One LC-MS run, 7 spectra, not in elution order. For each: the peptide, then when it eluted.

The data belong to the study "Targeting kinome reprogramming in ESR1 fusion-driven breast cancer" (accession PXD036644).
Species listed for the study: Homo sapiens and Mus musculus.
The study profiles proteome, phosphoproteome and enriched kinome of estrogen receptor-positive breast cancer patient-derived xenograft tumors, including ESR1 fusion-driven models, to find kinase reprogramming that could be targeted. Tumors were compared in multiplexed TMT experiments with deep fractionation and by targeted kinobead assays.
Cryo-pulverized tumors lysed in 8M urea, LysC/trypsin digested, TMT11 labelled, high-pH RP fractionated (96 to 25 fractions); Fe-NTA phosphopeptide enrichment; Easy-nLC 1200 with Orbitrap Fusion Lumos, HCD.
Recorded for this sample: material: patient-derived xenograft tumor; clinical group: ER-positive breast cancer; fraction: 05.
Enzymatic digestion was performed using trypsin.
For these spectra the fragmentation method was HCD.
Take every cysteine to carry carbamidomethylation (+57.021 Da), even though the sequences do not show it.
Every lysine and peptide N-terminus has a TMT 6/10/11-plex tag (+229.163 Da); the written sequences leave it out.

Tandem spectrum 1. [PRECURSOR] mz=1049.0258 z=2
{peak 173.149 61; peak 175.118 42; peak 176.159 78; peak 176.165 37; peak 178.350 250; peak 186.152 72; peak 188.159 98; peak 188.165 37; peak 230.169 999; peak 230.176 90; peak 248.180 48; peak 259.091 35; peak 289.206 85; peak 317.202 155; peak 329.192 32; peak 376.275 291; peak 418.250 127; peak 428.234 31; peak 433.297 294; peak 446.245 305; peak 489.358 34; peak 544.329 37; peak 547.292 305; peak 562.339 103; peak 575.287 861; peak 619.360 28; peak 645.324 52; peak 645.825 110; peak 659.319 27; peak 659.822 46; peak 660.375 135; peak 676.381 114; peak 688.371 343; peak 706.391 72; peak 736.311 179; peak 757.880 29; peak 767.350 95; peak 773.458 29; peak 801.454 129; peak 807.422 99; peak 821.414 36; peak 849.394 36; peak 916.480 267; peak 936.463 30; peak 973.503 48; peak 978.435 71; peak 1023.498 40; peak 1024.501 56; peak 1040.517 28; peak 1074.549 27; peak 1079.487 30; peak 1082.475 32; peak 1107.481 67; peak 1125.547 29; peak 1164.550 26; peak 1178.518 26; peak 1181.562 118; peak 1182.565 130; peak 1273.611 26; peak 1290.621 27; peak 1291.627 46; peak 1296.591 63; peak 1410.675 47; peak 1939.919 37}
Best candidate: SEEIIDGTSEMNEGK, 99%
Assignments:
{peak 173.149 61 [n/a]; peak 175.118 42 [n/a]; peak 176.159 78 [n/a]; peak 176.165 37 [n/a]; peak 178.350 250 [n/a]; peak 186.152 72 [n/a]; peak 188.159 98 [n/a]; peak 188.165 37 [n/a]; peak 230.169 999 [cleaved tag]; peak 230.176 90 [n/a]; peak 248.180 48 [n/a]; peak 259.091 35 [int. EE]; peak 289.206 85 [a1]; peak 317.202 155 [b1]; peak 329.192 32 [n/a]; peak 376.275 291 [y1]; peak 418.250 127 [a2]; peak 428.234 31 [b2-H2O]; peak 433.297 294 [y2]; peak 446.245 305 [b2]; peak 489.358 34 [n/a]; peak 544.329 37 [y3-H2O]; peak 547.292 305 [a3]; peak 562.339 103 [y3]; peak 575.287 861 [b3]; peak 619.360 28 [n/a]; peak 645.324 52 [n/a]; peak 645.825 110 [n/a]; peak 659.319 27 [n/a]; peak 659.822 46 [n/a]; peak 660.375 135 [a4]; peak 676.381 114 [y4]; peak 688.371 343 [b4]; peak 706.391 72 [n/a]; peak 736.311 179 [n/a]; peak 757.880 29 [n/a]; peak 767.350 95 [n/a]; peak 773.458 29 [a5]; peak 801.454 129 [b5]; peak 807.422 99 [y5]; peak 821.414 36 [n/a]; peak 849.394 36 [n/a]; peak 916.480 267 [b6]; peak 936.463 30 [y6]; peak 973.503 48 [b7]; peak 978.435 71 [n/a]; peak 1023.498 40 [y7]; peak 1024.501 56 [n/a]; peak 1040.517 28 [parent-NH3^2]; peak 1074.549 27 [b8]; peak 1079.487 30 [n/a]; peak 1082.475 32 [n/a]; peak 1107.481 67 [n/a]; peak 1125.547 29 [n/a]; peak 1164.550 26 [n/a]; peak 1178.518 26 [n/a]; peak 1181.562 118 [y9]; peak 1182.565 130 [y9 13C]; peak 1273.611 26 [n/a]; peak 1290.621 27 [b10]; peak 1291.627 46 [n/a]; peak 1296.591 63 [y10]; peak 1410.675 47 [n/a]; peak 1939.919 37 [n/a]}
Recorded at 52.5 min

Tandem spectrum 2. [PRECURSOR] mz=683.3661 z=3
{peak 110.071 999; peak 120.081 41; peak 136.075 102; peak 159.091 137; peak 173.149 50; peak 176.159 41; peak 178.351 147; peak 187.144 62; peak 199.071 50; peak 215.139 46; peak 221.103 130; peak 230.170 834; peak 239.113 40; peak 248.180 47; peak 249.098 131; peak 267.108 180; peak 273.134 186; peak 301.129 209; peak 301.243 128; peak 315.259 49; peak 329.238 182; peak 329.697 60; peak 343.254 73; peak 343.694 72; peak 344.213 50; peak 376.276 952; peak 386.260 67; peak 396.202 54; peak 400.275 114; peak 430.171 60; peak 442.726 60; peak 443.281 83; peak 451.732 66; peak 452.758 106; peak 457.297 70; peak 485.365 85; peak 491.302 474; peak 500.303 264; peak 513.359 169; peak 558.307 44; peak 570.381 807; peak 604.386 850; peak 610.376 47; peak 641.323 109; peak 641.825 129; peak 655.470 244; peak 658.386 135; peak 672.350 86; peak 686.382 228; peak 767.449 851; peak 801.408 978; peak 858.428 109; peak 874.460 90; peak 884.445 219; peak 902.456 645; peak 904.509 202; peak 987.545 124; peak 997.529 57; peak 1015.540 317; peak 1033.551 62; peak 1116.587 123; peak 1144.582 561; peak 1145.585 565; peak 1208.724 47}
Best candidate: VGGGWDTLEHYLDK, 99%
Assignments:
{peak 110.071 999 [imm. H]; peak 120.081 41 [n/a]; peak 136.075 102 [imm. Y]; peak 159.091 137 [imm. W]; peak 173.149 50 [n/a]; peak 176.159 41 [n/a]; peak 178.351 147 [n/a]; peak 187.144 62 [int. TL-CO]; peak 199.071 50 [n/a]; peak 215.139 46 [int. TL]; peak 221.103 130 [n/a]; peak 230.170 834 [cleaved tag]; peak 239.113 40 [int. EH-CO]; peak 248.180 47 [n/a]; peak 249.098 131 [int. EH-H2O]; peak 267.108 180 [int. EH]; peak 273.134 186 [int. HY-CO]; peak 301.129 209 [int. HY]; peak 301.243 128 [a1]; peak 315.259 49 [n/a]; peak 329.238 182 [b1]; peak 329.697 60 [n/a]; peak 343.254 73 [n/a]; peak 343.694 72 [n/a]; peak 344.213 50 [n/a]; peak 376.276 952 [y1]; peak 386.260 67 [b2]; peak 396.202 54 [n/a]; peak 400.275 114 [n/a]; peak 430.171 60 [int. EHY]; peak 442.726 60 [n/a]; peak 443.281 83 [b3]; peak 451.732 66 [n/a]; peak 452.758 106 [y5^2]; peak 457.297 70 [n/a]; peak 485.365 85 [n/a]; peak 491.302 474 [y2]; peak 500.303 264 [b4]; peak 513.359 169 [n/a]; peak 558.307 44 [n/a]; peak 570.381 807 [n/a]; peak 604.386 850 [y3]; peak 610.376 47 [n/a]; peak 641.323 109 [b10^2]; peak 641.825 129 [b10^2 13C]; peak 655.470 244 [n/a]; peak 658.386 135 [a5]; peak 672.350 86 [n/a]; peak 686.382 228 [b5]; peak 767.449 851 [y4]; peak 801.408 978 [b6]; peak 858.428 109 [n/a]; peak 874.460 90 [a7]; peak 884.445 219 [b7-H2O]; peak 902.456 645 [b7]; peak 904.509 202 [y5]; peak 987.545 124 [a8]; peak 997.529 57 [b8-H2O]; peak 1015.540 317 [b8]; peak 1033.551 62 [y6]; peak 1116.587 123 [a9]; peak 1144.582 561 [b9]; peak 1145.585 565 [b9 13C]; peak 1208.724 47 [n/a]}
Recorded at 86.8 min

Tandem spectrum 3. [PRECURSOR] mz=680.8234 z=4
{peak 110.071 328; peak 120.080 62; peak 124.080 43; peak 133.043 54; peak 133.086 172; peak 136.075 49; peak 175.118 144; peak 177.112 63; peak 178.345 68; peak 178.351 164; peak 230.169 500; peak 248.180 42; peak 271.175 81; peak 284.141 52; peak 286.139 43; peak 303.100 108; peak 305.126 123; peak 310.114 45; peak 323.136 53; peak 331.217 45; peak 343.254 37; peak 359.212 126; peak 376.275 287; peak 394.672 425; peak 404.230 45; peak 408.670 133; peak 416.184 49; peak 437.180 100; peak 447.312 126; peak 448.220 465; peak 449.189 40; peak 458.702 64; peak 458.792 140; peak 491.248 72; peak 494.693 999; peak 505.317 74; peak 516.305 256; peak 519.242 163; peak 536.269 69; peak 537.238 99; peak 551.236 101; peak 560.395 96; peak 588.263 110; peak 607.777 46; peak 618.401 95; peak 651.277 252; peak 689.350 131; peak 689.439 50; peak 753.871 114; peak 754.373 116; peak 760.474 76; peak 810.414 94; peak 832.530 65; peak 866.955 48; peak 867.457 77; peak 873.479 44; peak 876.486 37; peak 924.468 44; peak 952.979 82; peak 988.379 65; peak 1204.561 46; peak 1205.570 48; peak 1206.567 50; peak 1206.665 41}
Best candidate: ECCHGDLLECADDRAELAK, 99%
Assignments:
{peak 110.071 328 [imm. H]; peak 120.080 62 [n/a]; peak 124.080 43 [n/a]; peak 133.043 54 [imm. C(cam)]; peak 133.086 172 [n/a]; peak 136.075 49 [n/a]; peak 175.118 144 [n/a]; peak 177.112 63 [n/a]; peak 178.345 68 [n/a]; peak 178.351 164 [n/a]; peak 230.169 500 [cleaved tag]; peak 248.180 42 [n/a]; peak 271.175 81 [n/a]; peak 284.141 52 [n/a]; peak 286.139 43 [int. GDL]; peak 303.100 108 [n/a]; peak 305.126 123 [n/a]; peak 310.114 45 [int. HGD]; peak 323.136 53 [n/a]; peak 331.217 45 [a1]; peak 343.254 37 [n/a]; peak 359.212 126 [b1]; peak 376.275 287 [y1]; peak 394.672 425 [n/a]; peak 404.230 45 [n/a]; peak 408.670 133 [b4^2]; peak 416.184 49 [n/a]; peak 437.180 100 [b5^2]; peak 447.312 126 [y2]; peak 448.220 465 [n/a]; peak 449.189 40 [n/a]; peak 458.702 64 [n/a]; peak 458.792 140 [y6^2]; peak 491.248 72 [a2]; peak 494.693 999 [b6^2]; peak 505.317 74 [n/a]; peak 516.305 256 [y7^2]; peak 519.242 163 [b2]; peak 536.269 69 [n/a]; peak 537.238 99 [n/a]; peak 551.236 101 [b7^2]; peak 560.395 96 [y3]; peak 588.263 110 [n/a]; peak 607.777 46 [b8^2]; peak 618.401 95 [n/a]; peak 651.277 252 [a3]; peak 689.350 131 [y10^2]; peak 689.439 50 [y4]; peak 753.871 114 [y11^2]; peak 754.373 116 [y11^2 13C]; peak 760.474 76 [y5]; peak 810.414 94 [y12^2]; peak 832.530 65 [n/a]; peak 866.955 48 [y13^2]; peak 867.457 77 [y13^2 13C]; peak 873.479 44 [n/a]; peak 876.486 37 [n/a]; peak 924.468 44 [y14^2]; peak 952.979 82 [y15^2]; peak 988.379 65 [b6]; peak 1204.561 46 [n/a]; peak 1205.570 48 [n/a]; peak 1206.567 50 [n/a]; peak 1206.665 41 [n/a]}
Recorded at 104.6 min

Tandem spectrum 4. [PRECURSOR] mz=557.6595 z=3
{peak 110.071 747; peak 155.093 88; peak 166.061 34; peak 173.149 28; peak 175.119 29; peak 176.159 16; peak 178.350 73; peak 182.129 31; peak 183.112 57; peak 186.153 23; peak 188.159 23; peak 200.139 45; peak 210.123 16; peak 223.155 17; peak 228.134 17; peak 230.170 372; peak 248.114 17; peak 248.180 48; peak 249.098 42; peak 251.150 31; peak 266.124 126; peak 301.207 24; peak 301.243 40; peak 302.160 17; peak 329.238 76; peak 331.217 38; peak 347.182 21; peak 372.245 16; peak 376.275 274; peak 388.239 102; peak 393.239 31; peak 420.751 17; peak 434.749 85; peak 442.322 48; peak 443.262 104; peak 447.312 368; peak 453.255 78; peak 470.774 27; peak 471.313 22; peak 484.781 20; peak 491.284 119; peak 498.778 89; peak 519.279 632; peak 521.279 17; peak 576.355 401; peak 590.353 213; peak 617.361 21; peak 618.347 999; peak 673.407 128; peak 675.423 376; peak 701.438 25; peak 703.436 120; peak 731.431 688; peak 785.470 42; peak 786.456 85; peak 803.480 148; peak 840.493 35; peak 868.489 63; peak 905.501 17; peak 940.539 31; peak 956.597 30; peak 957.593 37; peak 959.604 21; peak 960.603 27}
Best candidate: TGMVIHQVEAK, 99%
Assignments:
{peak 110.071 747 [imm. H]; peak 155.093 88 [n/a]; peak 166.061 34 [n/a]; peak 173.149 28 [n/a]; peak 175.119 29 [n/a]; peak 176.159 16 [n/a]; peak 178.350 73 [n/a]; peak 182.129 31 [n/a]; peak 183.112 57 [n/a]; peak 186.153 23 [n/a]; peak 188.159 23 [n/a]; peak 200.139 45 [int. QV-CO]; peak 210.123 16 [n/a]; peak 223.155 17 [int. IH-CO]; peak 228.134 17 [int. QV]; peak 230.170 372 [cleaved tag]; peak 248.114 17 [n/a]; peak 248.180 48 [n/a]; peak 249.098 42 [n/a]; peak 251.150 31 [int. IH]; peak 266.124 126 [int. HQ]; peak 301.207 24 [n/a]; peak 301.243 40 [n/a]; peak 302.160 17 [n/a]; peak 329.238 76 [n/a]; peak 331.217 38 [b1]; peak 347.182 21 [n/a]; peak 372.245 16 [n/a]; peak 376.275 274 [y1]; peak 388.239 102 [b2]; peak 393.239 31 [y5-H2O^2]; peak 420.751 17 [n/a]; peak 434.749 85 [b6^2]; peak 442.322 48 [n/a]; peak 443.262 104 [n/a]; peak 447.312 368 [y2]; peak 453.255 78 [n/a]; peak 470.774 27 [y6^2]; peak 471.313 22 [n/a]; peak 484.781 20 [n/a]; peak 491.284 119 [a3]; peak 498.778 89 [b7^2]; peak 519.279 632 [b3]; peak 521.279 17 [n/a]; peak 576.355 401 [y3]; peak 590.353 213 [a4]; peak 617.361 21 [n/a]; peak 618.347 999 [b4]; peak 673.407 128 [n/a]; peak 675.423 376 [y4]; peak 701.438 25 [n/a]; peak 703.436 120 [a5]; peak 731.431 688 [b5]; peak 785.470 42 [y5-H2O]; peak 786.456 85 [y5-NH3]; peak 803.480 148 [y5]; peak 840.493 35 [a6]; peak 868.489 63 [b6]; peak 905.501 17 [n/a]; peak 940.539 31 [y6]; peak 956.597 30 [n/a]; peak 957.593 37 [n/a]; peak 959.604 21 [n/a]; peak 960.603 27 [n/a]}
Recorded at 45.9 min

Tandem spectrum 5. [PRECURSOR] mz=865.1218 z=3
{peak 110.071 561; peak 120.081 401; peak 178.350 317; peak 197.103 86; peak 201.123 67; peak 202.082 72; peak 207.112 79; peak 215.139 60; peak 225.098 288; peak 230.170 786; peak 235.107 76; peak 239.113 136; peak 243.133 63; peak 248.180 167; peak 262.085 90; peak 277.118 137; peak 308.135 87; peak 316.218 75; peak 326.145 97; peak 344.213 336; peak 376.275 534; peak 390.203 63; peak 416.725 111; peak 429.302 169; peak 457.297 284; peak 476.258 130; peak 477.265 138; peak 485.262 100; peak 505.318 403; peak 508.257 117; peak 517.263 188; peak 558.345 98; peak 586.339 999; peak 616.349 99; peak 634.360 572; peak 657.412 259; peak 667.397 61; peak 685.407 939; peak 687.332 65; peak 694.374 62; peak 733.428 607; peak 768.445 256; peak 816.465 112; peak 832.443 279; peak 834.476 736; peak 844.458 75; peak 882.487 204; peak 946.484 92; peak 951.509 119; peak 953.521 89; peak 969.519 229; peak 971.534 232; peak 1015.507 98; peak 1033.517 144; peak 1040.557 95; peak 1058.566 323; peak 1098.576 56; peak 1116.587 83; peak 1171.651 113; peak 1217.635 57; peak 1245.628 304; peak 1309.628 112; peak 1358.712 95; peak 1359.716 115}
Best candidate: NIEVM(ox)NSFELLSHTVEEK, 99%
Assignments:
{peak 110.071 561 [imm. H]; peak 120.081 401 [imm. F]; peak 178.350 317 [n/a]; peak 197.103 86 [int. SH-CO]; peak 201.123 67 [int. LS]; peak 202.082 72 [int. NS]; peak 207.112 79 [int. SF-CO]; peak 215.139 60 [int. IE-CO]; peak 225.098 288 [int. SH]; peak 230.170 786 [cleaved tag]; peak 235.107 76 [int. SF]; peak 239.113 136 [int. HT]; peak 243.133 63 [int. IE]; peak 248.180 167 [n/a]; peak 262.085 90 [int. M(ox)N]; peak 277.118 137 [int. FE]; peak 308.135 87 [int. SHT-H2O]; peak 316.218 75 [a1]; peak 326.145 97 [int. SHT]; peak 344.213 336 [b1]; peak 376.275 534 [y1]; peak 390.203 63 [int. FEL]; peak 416.725 111 [n/a]; peak 429.302 169 [a2]; peak 457.297 284 [b2]; peak 476.258 130 [n/a]; peak 477.265 138 [y6-H2O^2]; peak 485.262 100 [n/a]; peak 505.318 403 [y2]; peak 508.257 117 [n/a]; peak 517.263 188 [n/a]; peak 558.345 98 [a3]; peak 586.339 999 [b3]; peak 616.349 99 [y3-H2O]; peak 634.360 572 [y3]; peak 657.412 259 [a4]; peak 667.397 61 [b4-H2O]; peak 685.407 939 [b4]; peak 687.332 65 [n/a]; peak 694.374 62 [n/a]; peak 733.428 607 [y4]; peak 768.445 256 [b5-CH4SO]; peak 816.465 112 [y5-H2O]; peak 832.443 279 [b5]; peak 834.476 736 [y5]; peak 844.458 75 [n/a]; peak 882.487 204 [b6-CH4SO]; peak 946.484 92 [b6]; peak 951.509 119 [n/a]; peak 953.521 89 [y6-H2O]; peak 969.519 229 [b7-CH4SO]; peak 971.534 232 [y6]; peak 1015.507 98 [b7-H2O]; peak 1033.517 144 [b7]; peak 1040.557 95 [y7-H2O]; peak 1058.566 323 [y7]; peak 1098.576 56 [n/a]; peak 1116.587 83 [b8-CH4SO]; peak 1171.651 113 [y8]; peak 1217.635 57 [n/a]; peak 1245.628 304 [b9-CH4SO]; peak 1309.628 112 [b9]; peak 1358.712 95 [b10-CH4SO]; peak 1359.716 115 [b10-CH4SO 13C]}
Recorded at 86.2 min

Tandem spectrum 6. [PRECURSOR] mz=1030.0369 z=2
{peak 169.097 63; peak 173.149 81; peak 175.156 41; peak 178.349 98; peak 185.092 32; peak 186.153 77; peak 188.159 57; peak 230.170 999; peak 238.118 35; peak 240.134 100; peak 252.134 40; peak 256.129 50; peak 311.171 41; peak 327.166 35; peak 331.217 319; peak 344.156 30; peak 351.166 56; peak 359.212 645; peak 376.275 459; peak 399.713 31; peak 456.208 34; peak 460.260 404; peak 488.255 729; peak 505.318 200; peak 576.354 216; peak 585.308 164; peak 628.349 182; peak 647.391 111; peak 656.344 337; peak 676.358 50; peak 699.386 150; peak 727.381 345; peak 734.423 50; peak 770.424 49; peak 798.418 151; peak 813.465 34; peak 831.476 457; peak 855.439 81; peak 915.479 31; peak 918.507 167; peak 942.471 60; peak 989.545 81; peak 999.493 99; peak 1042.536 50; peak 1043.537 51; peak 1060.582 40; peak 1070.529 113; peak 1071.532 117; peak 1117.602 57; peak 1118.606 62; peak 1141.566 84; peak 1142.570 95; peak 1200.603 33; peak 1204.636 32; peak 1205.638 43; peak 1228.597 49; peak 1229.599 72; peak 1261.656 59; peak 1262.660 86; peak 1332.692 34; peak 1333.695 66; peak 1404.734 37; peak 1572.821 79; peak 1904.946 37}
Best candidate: EEPAAAGSGAASPSAAEK, 99%
Assignments:
{peak 169.097 63 [int. PA]; peak 173.149 81 [n/a]; peak 175.156 41 [n/a]; peak 178.349 98 [n/a]; peak 185.092 32 [int. SP]; peak 186.153 77 [n/a]; peak 188.159 57 [n/a]; peak 230.170 999 [cleaved tag]; peak 238.118 35 [int. ASP-H2O]; peak 240.134 100 [int. PAA]; peak 252.134 40 [n/a]; peak 256.129 50 [int. ASP]; peak 311.171 41 [int. PAAA]; peak 327.166 35 [int. AASP]; peak 331.217 319 [a1]; peak 344.156 30 [n/a]; peak 351.166 56 [n/a]; peak 359.212 645 [b1]; peak 376.275 459 [y1]; peak 399.713 31 [n/a]; peak 456.208 34 [int. PSAAE]; peak 460.260 404 [a2]; peak 488.255 729 [b2]; peak 505.318 200 [y2]; peak 576.354 216 [y3]; peak 585.308 164 [b3]; peak 628.349 182 [a4]; peak 647.391 111 [y4]; peak 656.344 337 [b4]; peak 676.358 50 [n/a]; peak 699.386 150 [a5]; peak 727.381 345 [b5]; peak 734.423 50 [y5]; peak 770.424 49 [a6]; peak 798.418 151 [b6]; peak 813.465 34 [y6-H2O]; peak 831.476 457 [y6]; peak 855.439 81 [b7]; peak 915.479 31 [n/a]; peak 918.507 167 [y7]; peak 942.471 60 [b8]; peak 989.545 81 [y8]; peak 999.493 99 [b9]; peak 1042.536 50 [a10]; peak 1043.537 51 [a10 13C]; peak 1060.582 40 [y9]; peak 1070.529 113 [b10]; peak 1071.532 117 [b10 13C]; peak 1117.602 57 [y10]; peak 1118.606 62 [y10 13C]; peak 1141.566 84 [b11]; peak 1142.570 95 [b11 13C]; peak 1200.603 33 [a12]; peak 1204.636 32 [y11]; peak 1205.638 43 [y11 13C]; peak 1228.597 49 [b12]; peak 1229.599 72 [b12 13C]; peak 1261.656 59 [y12]; peak 1262.660 86 [y12 13C]; peak 1332.692 34 [y13]; peak 1333.695 66 [n/a]; peak 1404.734 37 [n/a]; peak 1572.821 79 [n/a]; peak 1904.946 37 [n/a]}
Recorded at 35.4 min

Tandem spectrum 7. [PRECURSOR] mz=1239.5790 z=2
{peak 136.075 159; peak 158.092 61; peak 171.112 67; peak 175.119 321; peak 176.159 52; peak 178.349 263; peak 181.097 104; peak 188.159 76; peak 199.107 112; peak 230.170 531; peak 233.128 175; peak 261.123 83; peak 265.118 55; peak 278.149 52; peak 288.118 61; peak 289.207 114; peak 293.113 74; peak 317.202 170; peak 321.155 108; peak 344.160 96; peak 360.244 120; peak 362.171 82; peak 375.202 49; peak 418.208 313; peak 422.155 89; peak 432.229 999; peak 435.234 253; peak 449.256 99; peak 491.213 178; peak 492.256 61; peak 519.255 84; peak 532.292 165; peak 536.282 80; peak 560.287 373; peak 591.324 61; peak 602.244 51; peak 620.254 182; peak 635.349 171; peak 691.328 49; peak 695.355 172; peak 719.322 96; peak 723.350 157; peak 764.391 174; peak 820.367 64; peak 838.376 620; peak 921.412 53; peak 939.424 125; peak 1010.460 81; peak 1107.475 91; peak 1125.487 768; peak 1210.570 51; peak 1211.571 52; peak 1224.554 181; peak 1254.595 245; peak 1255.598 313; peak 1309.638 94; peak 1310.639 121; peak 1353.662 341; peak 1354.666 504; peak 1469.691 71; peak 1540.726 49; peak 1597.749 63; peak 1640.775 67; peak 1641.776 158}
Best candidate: SDQYDTADVPTYEEVTPYR, 99%
Assignments:
{peak 136.075 159 [imm. Y]; peak 158.092 61 [y1-NH3]; peak 171.112 67 [int. PT-CO]; peak 175.119 321 [y1]; peak 176.159 52 [n/a]; peak 178.349 263 [n/a]; peak 181.097 104 [int. PT-H2O]; peak 188.159 76 [n/a]; peak 199.107 112 [int. PT]; peak 230.170 531 [cleaved tag]; peak 233.128 175 [int. PY-CO]; peak 261.123 83 [int. PY]; peak 265.118 55 [int. TY]; peak 278.149 52 [n/a]; peak 288.118 61 [int. DTA]; peak 289.207 114 [a1]; peak 293.113 74 [int. YE]; peak 317.202 170 [b1]; peak 321.155 108 [y2-NH3]; peak 344.160 96 [int. PTY-H2O]; peak 360.244 120 [n/a]; peak 362.171 82 [int. PTY]; peak 375.202 49 [n/a]; peak 418.208 313 [y3-NH3]; peak 422.155 89 [int. YEE]; peak 432.229 999 [b2]; peak 435.234 253 [y3]; peak 449.256 99 [n/a]; peak 491.213 178 [int. PTYE]; peak 492.256 61 [n/a]; peak 519.255 84 [y4-NH3]; peak 532.292 165 [a3]; peak 536.282 80 [y4]; peak 560.287 373 [b3]; peak 591.324 61 [n/a]; peak 602.244 51 [n/a]; peak 620.254 182 [int. PTYEE]; peak 635.349 171 [y5]; peak 691.328 49 [n/a]; peak 695.355 172 [a4]; peak 719.322 96 [int. PTYEEV]; peak 723.350 157 [b4]; peak 764.391 174 [y6]; peak 820.367 64 [b5-H2O]; peak 838.376 620 [b5]; peak 921.412 53 [b6-H2O]; peak 939.424 125 [b6]; peak 1010.460 81 [b7]; peak 1107.475 91 [b8-H2O]; peak 1125.487 768 [b8]; peak 1210.570 51 [n/a]; peak 1211.571 52 [n/a]; peak 1224.554 181 [b9]; peak 1254.595 245 [y10]; peak 1255.598 313 [y10 13C]; peak 1309.638 94 [n/a]; peak 1310.639 121 [n/a]; peak 1353.662 341 [y11]; peak 1354.666 504 [y11 13C]; peak 1469.691 71 [n/a]; peak 1540.726 49 [n/a]; peak 1597.749 63 [n/a]; peak 1640.775 67 [y14]; peak 1641.776 158 [n/a]}
Recorded at 60.0 min